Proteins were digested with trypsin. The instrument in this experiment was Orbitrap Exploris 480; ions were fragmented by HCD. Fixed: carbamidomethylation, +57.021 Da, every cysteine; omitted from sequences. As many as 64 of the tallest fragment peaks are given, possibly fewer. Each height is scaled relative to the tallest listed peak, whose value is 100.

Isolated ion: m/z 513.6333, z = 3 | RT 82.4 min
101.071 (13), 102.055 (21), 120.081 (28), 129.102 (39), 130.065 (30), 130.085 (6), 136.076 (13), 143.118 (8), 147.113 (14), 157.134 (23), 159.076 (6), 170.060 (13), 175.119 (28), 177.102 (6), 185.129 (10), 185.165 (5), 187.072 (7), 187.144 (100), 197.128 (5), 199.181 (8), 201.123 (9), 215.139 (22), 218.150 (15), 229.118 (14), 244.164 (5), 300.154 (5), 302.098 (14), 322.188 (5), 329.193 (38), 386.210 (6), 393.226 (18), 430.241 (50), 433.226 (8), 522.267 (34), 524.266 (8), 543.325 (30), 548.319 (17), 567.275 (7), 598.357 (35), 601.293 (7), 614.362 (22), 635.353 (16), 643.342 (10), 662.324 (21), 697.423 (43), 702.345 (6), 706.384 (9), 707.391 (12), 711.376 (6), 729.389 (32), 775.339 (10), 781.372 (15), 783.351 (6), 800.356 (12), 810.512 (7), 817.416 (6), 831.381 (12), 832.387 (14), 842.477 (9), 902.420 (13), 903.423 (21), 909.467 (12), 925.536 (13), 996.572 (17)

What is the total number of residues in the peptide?
Residues: 15.

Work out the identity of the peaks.
y1 +R at 175.119; y3 +PG at 329.193; y4 +T at 430.241; y5 +L at 543.325; y6 +A at 614.362; y7 +D at 729.389; y8 +L at 842.477; b6 at 598.357; b7 +V at 697.423; b8 +L at 810.512; b9 +D at 925.536; b10 +A at 996.572; y7-H2O at 711.376; LDA internal at 300.154

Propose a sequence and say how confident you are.
KPTGTLVLDALTPGR 99%
Looks chimeric with: TERDVTEALEAFR, 3+, precursor 512.93. Ions: y2 at 322.188; y3 at 393.226; y4 at 522.267; b5 at 601.293; y5 at 635.353; b6 at 702.345; y6 at 706.384; b7 at 831.381; b8 at 902.420